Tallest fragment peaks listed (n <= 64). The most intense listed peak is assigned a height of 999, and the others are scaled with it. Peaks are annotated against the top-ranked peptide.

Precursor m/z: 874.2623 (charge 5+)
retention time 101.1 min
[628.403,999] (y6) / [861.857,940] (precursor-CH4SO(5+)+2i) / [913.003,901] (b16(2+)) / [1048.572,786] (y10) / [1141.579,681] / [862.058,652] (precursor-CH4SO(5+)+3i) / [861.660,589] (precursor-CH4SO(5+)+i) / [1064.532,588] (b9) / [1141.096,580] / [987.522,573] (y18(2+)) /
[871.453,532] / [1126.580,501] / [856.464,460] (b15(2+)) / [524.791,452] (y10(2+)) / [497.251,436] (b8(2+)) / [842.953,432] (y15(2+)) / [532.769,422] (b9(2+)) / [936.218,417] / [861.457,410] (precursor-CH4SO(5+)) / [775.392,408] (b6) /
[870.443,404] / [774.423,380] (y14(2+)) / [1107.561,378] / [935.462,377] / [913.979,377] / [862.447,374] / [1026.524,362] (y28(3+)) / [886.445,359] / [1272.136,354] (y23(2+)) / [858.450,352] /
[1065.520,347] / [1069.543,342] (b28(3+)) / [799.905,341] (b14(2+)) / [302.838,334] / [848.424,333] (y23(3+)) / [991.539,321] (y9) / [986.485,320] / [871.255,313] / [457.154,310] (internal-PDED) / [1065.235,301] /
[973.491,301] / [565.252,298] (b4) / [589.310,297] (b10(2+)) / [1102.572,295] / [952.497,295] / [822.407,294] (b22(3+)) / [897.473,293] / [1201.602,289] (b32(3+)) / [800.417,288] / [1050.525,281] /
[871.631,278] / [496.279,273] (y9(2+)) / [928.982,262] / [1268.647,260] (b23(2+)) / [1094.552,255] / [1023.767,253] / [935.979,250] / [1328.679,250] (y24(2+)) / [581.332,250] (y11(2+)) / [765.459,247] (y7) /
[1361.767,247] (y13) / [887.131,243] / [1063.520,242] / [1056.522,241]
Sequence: RM(ox)NFPIFAALLGNHILPDEDLAAFHWSLLGPEHPLASLK
Assignment confidence: high, 99%
Alternative assignments: none close
PTMs: oxidation on M2
Molecular formula: C204H308N52O53S
Monoisotopic mass: 4366.2725 Da
Share of listed intensity explained: 57%
Observed mass: 4366.275 Da

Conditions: Organism of origin: Mus musculus. Sample conditions: strain: NRAS-mutated mouse melanoma cells; material: cultured melanoma cells; medium: HAM F-12 with 10% fetal bovine serum; extract: anti-ARAF immunoprecipitation, on-bead tryptic digest. The proteins had been digested by trypsin. The fragmentation method was HCD, and the measurements were made on Q Exactive HF-X.